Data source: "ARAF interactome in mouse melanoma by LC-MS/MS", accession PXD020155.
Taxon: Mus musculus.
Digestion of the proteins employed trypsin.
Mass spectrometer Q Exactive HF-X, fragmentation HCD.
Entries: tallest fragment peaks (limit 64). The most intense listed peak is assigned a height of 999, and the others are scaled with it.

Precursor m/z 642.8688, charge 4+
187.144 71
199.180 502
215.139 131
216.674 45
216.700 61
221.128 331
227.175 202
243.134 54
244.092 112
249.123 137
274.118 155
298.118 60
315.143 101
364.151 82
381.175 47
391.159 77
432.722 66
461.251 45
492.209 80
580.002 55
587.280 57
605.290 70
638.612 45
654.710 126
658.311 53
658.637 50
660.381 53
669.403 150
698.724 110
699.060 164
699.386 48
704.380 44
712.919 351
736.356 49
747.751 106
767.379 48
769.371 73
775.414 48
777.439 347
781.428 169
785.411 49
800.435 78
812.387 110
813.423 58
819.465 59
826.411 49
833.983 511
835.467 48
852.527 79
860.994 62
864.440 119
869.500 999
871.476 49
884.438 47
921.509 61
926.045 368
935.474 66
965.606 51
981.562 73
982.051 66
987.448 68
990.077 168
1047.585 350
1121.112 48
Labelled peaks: 669.40: y13++ | 712.92: y14++ +S | 777.44: y15++ +E | 833.98: y16++ +L | 869.50: y17++ +A | 580.00: y17+++ | 926.05: y18++ +L | 990.08: y19++ +Q | 660.38: y19+++ | 1047.59: y20++ +D | 698.72: y20+++ | 1121.11: y21++ +F | 747.75: y21+++ | 781.43: y22+++ +T | 227.18: b2+ +IL | 835.47: b15++ | 860.99: y17-NH3++ | 981.56: y19-NH3++ | 199.18: a2+ | 638.61: parent-NH3++++ | 187.14: internal LT-CO | 215.14: internal LT | 221.13: internal TF-CO | 243.13: internal LE | 244.09: internal DQ | 249.12: internal TF | 364.15: internal TFD | 391.16: internal FDQ | 492.21: internal TFDQ | 699.06: y20+++ iso1
Best candidate: ILTFDQLALESPKGRGTVLLSGPR
Reliability: fairly high
Other possibilities: none found
Monoisotopic mass: 2567.4435 Da | Precursor error: +1.0 ppm | Matched intensity: 73% | Bonds covered: 11 of 23 | Organism: Mus musculus | Residues whose order the peaks leave open: P12-R15, G16-R24